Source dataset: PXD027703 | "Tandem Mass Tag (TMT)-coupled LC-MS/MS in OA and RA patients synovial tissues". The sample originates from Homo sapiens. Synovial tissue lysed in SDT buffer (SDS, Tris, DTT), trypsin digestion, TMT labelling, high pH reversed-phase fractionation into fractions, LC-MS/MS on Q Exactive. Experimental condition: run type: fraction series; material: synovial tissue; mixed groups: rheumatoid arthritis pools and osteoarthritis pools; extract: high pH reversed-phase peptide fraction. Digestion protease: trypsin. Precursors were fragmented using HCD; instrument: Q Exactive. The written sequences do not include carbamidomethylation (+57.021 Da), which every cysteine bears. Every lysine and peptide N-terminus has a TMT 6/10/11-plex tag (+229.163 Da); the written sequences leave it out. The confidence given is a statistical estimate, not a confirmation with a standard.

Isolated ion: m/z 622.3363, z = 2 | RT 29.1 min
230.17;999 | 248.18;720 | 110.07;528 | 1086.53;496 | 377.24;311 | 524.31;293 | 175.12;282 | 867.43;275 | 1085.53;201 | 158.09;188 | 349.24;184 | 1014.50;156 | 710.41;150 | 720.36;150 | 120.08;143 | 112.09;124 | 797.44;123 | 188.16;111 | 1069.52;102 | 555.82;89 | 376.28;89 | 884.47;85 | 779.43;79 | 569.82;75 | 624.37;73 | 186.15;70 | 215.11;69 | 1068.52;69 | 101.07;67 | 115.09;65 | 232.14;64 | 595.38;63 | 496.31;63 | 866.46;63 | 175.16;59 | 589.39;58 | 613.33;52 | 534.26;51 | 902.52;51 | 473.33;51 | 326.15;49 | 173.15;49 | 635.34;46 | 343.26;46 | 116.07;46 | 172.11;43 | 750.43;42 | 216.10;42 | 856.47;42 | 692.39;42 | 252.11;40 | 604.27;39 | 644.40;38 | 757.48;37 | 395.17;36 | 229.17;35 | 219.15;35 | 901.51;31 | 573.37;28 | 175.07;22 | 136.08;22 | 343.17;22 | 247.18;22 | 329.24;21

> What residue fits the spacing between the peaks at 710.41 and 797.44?
Between the peaks lies a gap of 87.03, matching serine (S), for which the residue mass is 87.03.

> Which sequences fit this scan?
FFVSSSQGR, 0.99

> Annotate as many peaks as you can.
[(101.07, "immonium Q"), (112.09, "immonium R-NH3"), (120.08, "immonium F"), (158.09, "y1-NH3"), (175.12, "y1"), (215.11, "y2-NH3"), (230.17, "cleaved tag"), (232.14, "y2"), (343.17, "y3-NH3"), (349.24, "a1"), (377.24, "b1"), (496.31, "a2"), (524.31, "b2"), (534.26, "y5"), (595.38, "a3"), (604.27, "y6-NH3"), (613.33, "prec-H2O++"), (692.39, "b4-H2O"), (710.41, "b4"), (720.36, "y7"), (779.43, "b5-H2O"), (797.44, "b5"), (856.47, "a6"), (866.46, "b6-H2O"), (867.43, "y8"), (884.47, "b6")]